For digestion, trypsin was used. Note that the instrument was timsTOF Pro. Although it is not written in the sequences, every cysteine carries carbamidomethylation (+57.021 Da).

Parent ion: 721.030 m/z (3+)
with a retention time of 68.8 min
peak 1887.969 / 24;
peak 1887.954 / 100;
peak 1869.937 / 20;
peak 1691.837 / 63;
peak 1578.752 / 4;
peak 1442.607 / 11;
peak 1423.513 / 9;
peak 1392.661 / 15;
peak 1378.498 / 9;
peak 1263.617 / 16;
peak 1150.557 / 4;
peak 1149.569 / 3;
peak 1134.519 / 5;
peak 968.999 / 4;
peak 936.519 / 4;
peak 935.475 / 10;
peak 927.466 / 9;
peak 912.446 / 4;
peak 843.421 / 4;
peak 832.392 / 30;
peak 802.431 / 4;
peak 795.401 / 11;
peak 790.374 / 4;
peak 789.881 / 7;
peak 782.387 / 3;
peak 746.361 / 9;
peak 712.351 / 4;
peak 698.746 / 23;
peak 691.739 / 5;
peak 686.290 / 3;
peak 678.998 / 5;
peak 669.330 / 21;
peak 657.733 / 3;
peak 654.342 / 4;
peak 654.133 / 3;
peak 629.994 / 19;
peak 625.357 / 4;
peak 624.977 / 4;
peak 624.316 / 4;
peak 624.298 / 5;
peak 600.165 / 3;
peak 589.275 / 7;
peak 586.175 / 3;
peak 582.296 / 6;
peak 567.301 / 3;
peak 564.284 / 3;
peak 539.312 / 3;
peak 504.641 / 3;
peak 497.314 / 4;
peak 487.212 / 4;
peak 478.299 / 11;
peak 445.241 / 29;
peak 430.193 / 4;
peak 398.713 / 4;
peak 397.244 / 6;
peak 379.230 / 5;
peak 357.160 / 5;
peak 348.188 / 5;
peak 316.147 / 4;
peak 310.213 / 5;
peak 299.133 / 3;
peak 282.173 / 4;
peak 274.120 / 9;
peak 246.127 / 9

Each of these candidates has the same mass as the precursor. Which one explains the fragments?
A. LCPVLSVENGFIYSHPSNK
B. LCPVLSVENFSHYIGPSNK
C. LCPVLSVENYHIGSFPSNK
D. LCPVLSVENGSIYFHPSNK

A

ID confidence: confident, 99%
Assigned peaks:
- a2, 246.127
- b2, 274.120
- int PSN, 299.133
- int PVL, 310.213
- int SVE, 316.147
- y3, 348.188
- int CPV, 357.160
- int PVLS, 397.244
- int SVEN, 430.193
- y4, 445.241
- y5-18, 564.284
- y5, 582.296
- int PVLSVE, 625.357
- y17^3, 629.994
- y6, 669.330
- y13^2, 746.361
- y14^2, 789.881
- y7, 832.392
- y8-18, 927.466
- y17-18^2, 935.475
- y10, 1149.569
- y11, 1263.617
- y12, 1392.661
- y14, 1578.752
- y15, 1691.837
- y17-18, 1869.937
- y17, 1887.954